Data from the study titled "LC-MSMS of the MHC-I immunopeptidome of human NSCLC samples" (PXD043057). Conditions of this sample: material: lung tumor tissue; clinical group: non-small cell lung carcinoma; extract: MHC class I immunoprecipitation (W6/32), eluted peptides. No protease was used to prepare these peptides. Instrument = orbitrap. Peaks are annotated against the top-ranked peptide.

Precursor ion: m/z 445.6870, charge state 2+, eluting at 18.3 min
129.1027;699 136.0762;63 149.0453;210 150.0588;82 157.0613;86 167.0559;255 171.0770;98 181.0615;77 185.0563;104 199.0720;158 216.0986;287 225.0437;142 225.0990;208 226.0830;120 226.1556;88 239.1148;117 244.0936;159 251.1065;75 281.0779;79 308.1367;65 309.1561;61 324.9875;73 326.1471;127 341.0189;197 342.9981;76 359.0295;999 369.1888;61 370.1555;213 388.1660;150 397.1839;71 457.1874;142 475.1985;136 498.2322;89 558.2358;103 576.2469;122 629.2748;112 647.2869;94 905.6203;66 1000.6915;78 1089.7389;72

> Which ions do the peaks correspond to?
| m/z | ion |
|---|---|
| 150.06 | y1+ +M |
| 251.11 | y2+ +T |
| 388.17 | y3+ +H |
| 475.20 | y4+ +S |
| 576.25 | y5+ +T |
| 647.29 | y6+ +A |
| 244.09 | b2+ +NE |
| 370.16 | y3-H2O+ |
| 457.19 | y4-H2O+ |
| 558.24 | y5-H2O+ |
| 629.27 | y6-H2O+ |
| 226.08 | b2-H2O+ |
| 216.10 | a2+ |
| 308.14 | int. TSH-H2O |
| 326.15 | int. TSH |
| 397.18 | int. ATSH |

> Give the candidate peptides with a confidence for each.
NEATSHTM (confidence 99%)

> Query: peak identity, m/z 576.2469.
m/z 576.2469, ion y5+, the last 5 residues (TSHTM), charge 1+.

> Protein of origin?
ETS-related transcription factor Elf-4 (ELF4, Q99607), residues 85 to 92.